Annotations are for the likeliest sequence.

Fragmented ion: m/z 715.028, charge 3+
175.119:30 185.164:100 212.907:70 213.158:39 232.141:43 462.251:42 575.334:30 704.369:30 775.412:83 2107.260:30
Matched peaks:
a2	185.164
y7	775.412
y2	232.141
y4	462.251
b2	213.158
y6	704.369
y5	575.334
y1	175.119
Leading candidate: VIGEASPDATNAELAELMVGR [90%]
Explained intensity: 80%; Bonds covered: 7 of 20; Order not shown by the fragments: V1-I2, G3-L14, M18-V19

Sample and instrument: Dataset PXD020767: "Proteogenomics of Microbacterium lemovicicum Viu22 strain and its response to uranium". Source species: Microbacterium sp. LEw-1055. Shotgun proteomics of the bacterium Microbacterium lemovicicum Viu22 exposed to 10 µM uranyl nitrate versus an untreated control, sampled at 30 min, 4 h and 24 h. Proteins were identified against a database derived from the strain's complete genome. Recorded for this sample: strain: Viu22. Peptides were generated by digestion with trypsin. What were the spectra measured on? Q Exactive HF.